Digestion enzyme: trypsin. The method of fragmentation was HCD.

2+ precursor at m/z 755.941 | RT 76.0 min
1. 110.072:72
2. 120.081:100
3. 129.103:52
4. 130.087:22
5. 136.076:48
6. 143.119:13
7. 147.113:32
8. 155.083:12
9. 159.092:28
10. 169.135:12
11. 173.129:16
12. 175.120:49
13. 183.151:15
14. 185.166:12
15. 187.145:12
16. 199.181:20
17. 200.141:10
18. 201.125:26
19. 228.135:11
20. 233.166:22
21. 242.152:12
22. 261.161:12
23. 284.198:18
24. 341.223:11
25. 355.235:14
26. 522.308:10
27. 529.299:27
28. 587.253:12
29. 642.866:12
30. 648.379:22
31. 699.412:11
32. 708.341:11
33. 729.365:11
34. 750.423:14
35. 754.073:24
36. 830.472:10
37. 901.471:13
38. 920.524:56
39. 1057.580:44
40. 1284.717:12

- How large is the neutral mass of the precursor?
  It is 1509.867 Da, since (m/z − 1.00728) × 2 gives that value.

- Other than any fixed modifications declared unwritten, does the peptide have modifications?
  No reportable modification.

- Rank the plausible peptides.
  1) LLGAVHGIVESLFR | 0.99

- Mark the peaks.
  110.072 = imm(H), 120.081 = imm(F), 173.129 = SL-CO internal, 175.120 = y1, 199.181 = a2, 201.125 = SL internal, 228.135 = GAV internal, 233.166 = LF-CO internal, 242.152 = LGA internal, 261.161 = LF internal, 284.198 = b3, 341.223 = LGAV internal, 355.235 = b4, 522.308 = y4, 529.299 = y9++, 642.866 = y12++, 648.379 = b7, 699.412 = y13++, 750.423 = y6, 920.524 = y8, 1057.580 = y9, 1284.717 = y12

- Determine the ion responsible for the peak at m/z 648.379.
  The signal at m/z 648.379 is annotated b7: the first 7 residues (LLGAVHG), charge 1+.

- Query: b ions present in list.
  b3, b4 and b7.

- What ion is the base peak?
  The annotation at m/z 120.081 is imm(F), which stands for the immonium ion of phenylalanine.

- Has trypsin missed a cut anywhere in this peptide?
  Zero.